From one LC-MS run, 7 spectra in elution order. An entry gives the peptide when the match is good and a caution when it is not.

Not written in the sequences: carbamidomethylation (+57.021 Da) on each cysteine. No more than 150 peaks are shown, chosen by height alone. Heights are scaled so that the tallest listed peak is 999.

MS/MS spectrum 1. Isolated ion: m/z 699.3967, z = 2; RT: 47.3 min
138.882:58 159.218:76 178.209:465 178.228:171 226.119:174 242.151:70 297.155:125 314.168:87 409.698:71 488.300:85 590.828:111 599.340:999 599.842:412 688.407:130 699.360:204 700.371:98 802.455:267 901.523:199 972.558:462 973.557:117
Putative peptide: LSPQAVNSIAK(gg)R, very high
PTMs: a diglycine remnant of ubiquitin on K11 | Chemical formula: C59H104N20O19 | Precursor mass error: +0.1 ppm
Matched peaks: 226.119: int. PQ; 297.155: int. PQA; 488.300: y3; 590.828: y10-17^2+; 599.340: y10^2+; 599.842: y10^2+ M+1; 688.407: y5; 802.455: y6; 901.523: y7; 972.558: y8; 973.557: y8 M+1

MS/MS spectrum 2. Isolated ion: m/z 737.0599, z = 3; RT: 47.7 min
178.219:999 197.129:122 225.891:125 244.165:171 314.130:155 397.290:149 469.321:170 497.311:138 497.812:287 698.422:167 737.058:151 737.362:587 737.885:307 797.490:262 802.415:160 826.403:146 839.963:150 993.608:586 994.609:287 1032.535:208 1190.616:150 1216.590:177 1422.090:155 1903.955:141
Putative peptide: IK(gg)ELNNTCEPVVTQPKPK, high
PTMs: a diglycine remnant of ubiquitin on K2 | Chemical formula: C95H161N27O31S | Precursor mass error: +0.3 ppm
Matched peaks: 244.165: y2; 469.321: y4; 497.311: y9^2+; 698.422: y6; 737.058: precursor^3+; 797.490: y7; 993.608: y9; 994.609: y9 M+1; 1216.590: b9

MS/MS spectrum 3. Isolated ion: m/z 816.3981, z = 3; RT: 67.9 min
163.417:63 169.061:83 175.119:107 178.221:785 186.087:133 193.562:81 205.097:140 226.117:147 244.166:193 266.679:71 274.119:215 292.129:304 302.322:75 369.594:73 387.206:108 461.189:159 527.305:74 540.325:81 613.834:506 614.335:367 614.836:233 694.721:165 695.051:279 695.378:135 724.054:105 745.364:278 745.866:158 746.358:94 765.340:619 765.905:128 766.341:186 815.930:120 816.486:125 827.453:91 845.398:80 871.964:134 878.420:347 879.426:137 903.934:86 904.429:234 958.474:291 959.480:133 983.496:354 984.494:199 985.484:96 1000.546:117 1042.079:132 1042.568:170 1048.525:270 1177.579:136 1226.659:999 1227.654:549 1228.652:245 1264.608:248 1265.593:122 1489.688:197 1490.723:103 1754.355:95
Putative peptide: GQVK(gg)NPGYPQSEGLLGECMIR, high
PTMs: a diglycine remnant of ubiquitin on K4 | Chemical formula: C103H167N31O34S2 | Precursor mass error: -0.3 ppm
Matched peaks: 169.061: b2-17; 175.119: y1; 186.087: b2; 745.364: y13^2+; 745.866: y13^2+ M+1; 765.340: y6; 766.341: y6 M+1; 878.420: y7; 879.426: y7 M+1; 903.934: y16^2+; 958.474: b8; 959.480: b8 M+1; 1048.525: y9; 1177.579: y10; 1264.608: y11

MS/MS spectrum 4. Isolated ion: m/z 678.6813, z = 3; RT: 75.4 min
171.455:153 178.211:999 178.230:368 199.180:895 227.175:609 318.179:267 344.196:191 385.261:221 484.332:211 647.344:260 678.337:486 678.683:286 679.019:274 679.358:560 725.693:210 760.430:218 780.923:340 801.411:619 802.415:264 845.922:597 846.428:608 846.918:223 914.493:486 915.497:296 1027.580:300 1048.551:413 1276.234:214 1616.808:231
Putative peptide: TK(gg)YDNLHLEDLFIGNK, low
Matched peaks: 318.179: y3; 344.196: b2; 678.683: precursor^3+; 679.019: precursor^3+ M+1; 679.358: precursor^3+ M+2; 845.922: y14^2+; 846.428: y14^2+ M+1; 1048.551: y9

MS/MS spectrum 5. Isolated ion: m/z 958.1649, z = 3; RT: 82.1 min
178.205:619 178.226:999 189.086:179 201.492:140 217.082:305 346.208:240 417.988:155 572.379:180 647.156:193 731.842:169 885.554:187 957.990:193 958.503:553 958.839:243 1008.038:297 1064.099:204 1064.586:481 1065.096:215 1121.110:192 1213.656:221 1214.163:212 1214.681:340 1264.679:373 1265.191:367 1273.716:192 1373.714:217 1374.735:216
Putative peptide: SEETADLLAEKAQITEEEAK(gg)LLAQK, high
PTMs: a diglycine remnant of ubiquitin on K20 | Chemical formula: C122H206N32O47 | Precursor mass error: +0.5 ppm
Matched peaks: 189.086: a2; 217.082: b2; 346.208: y3; 572.379: y5; 885.554: y7; 1064.099: y18^2+; 1213.656: y21^2+; 1214.163: y21^2+ M+1; 1373.714: y11

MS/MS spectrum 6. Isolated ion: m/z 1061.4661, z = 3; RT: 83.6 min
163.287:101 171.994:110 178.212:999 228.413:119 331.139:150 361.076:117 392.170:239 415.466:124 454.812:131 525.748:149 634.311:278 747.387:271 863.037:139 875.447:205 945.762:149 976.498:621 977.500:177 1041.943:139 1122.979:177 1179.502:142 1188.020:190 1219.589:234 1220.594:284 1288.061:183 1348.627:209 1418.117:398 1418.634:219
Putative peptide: FSNPYSIEYSELDCEEGWTQLK(gg)CGR, high
PTMs: a diglycine remnant of ubiquitin on K22 | Chemical formula: C137H200N36O48S2 | Precursor mass error: +0.2 ppm
Matched peaks: 331.139: b3-18; 392.170: y3; 634.311: y4; 747.387: y5; 875.447: y6; 976.498: y7; 977.500: y7 M+1; 1122.979: y17^2+; 1219.589: y9; 1220.594: y9 M+1; 1348.627: y10

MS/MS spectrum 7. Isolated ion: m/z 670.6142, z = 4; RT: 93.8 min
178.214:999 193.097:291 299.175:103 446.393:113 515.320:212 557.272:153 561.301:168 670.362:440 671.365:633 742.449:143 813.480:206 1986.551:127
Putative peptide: GYNLLK(gg)PMGKVVTYGMANLLTGPK, very low; or GYNLLKPMGK(gg)VVTYGMANLLTGPK, very low
Too few site-determining ions to place the modification firmly.
Matched peaks (first sequence): 193.097: a2; 515.320: y5; 561.301: b5; 742.449: y7; 813.480: y8

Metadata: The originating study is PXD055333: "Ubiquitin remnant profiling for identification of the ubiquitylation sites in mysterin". The sample is from Homo sapiens. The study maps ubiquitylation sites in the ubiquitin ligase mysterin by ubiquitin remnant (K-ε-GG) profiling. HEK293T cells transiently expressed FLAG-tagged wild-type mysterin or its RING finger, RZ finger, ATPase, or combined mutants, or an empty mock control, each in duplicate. The digesting enzyme was trypsin. These are HCD spectra acquired on Orbitrap Fusion Lumos.